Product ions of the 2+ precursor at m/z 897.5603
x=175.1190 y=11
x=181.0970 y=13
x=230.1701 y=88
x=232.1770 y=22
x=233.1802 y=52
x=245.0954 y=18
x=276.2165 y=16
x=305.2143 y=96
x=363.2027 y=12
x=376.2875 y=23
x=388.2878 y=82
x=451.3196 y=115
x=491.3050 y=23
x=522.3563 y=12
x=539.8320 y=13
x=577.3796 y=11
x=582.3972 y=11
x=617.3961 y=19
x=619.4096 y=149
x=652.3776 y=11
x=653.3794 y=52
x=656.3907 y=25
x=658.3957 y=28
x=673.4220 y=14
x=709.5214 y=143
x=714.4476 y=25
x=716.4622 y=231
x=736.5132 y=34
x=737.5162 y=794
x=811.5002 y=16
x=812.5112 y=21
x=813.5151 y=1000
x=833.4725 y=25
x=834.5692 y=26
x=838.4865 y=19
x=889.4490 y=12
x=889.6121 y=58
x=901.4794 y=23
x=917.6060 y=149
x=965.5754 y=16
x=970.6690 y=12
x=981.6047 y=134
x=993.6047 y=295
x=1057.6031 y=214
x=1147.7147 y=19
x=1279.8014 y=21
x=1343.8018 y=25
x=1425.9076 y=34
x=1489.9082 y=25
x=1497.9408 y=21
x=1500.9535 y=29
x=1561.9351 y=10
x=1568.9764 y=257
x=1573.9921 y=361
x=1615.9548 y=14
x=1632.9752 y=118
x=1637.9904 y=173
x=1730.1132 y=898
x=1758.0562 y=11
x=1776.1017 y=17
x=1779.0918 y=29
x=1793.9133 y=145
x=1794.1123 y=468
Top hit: [+304.2071]-K[+304.2071]PM[+15.9949]PPPAK[+304.2071]
Est. probability: 0.65
Alternative assignments: [+304.2071]-K[+304.2071]PPM[+15.9949]PPAK[+304.2071] (confidence 0.10)
The order of two neighbouring residues is in doubt.
Fragment ions (best match): 245.10: internal PM[+15.9949], 305.21: tag ion, 363.20: internal PPPA, 451.32: y1, 522.36: y2, 539.83: b4++, 619.41: y3, 709.52: a1, 716.46: y4, 737.52: b1, 813.52: y5, 834.57: b2, 917.61: b3-CH4SO, 981.60: b3, 993.60: y7-CH4SO, 1057.60: y7, 1279.80: b7-CH4SO, 1343.80: b7, 1794.11: prec

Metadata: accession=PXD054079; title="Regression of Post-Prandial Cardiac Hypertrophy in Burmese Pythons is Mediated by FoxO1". Biological source: Python bivittatus. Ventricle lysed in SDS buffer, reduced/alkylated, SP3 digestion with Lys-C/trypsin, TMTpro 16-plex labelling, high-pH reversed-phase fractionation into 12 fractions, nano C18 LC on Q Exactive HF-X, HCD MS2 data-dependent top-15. Sample details: material: heart ventricle tissue; mixed: pooled feeding timepoints (TMT multiplex). Proteins were subjected to digestion with trypsin. Data were collected on Q Exactive HF-X. Charge deconvolution was applied to those fragments whose charge was readable.